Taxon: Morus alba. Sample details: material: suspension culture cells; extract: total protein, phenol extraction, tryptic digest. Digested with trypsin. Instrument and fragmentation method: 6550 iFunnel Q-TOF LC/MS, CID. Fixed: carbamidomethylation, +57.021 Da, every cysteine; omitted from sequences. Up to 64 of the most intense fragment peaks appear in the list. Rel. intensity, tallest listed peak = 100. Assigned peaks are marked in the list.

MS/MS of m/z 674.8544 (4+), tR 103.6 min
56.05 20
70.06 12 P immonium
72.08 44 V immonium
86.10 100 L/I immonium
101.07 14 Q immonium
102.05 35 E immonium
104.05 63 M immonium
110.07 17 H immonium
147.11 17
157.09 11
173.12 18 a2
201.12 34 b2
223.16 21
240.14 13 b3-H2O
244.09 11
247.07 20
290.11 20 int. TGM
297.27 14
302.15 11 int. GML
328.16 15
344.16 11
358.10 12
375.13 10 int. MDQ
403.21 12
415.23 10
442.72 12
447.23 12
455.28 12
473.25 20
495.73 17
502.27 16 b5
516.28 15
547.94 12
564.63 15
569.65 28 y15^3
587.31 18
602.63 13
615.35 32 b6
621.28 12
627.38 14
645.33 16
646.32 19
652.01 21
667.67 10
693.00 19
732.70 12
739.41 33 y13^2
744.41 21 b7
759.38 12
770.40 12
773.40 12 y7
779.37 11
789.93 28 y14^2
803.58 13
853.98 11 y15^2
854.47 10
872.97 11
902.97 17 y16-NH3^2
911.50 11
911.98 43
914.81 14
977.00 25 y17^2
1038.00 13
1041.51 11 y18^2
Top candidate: VTGMLLEMDQTEVLHLLESPEALK - 90%
Modifications: none
Calculated monoisotopic mass: 2695.3812 Da
Precursor error: +2.7 ppm
Intensity explained: 51%
Measured neutral mass: 2695.388 Da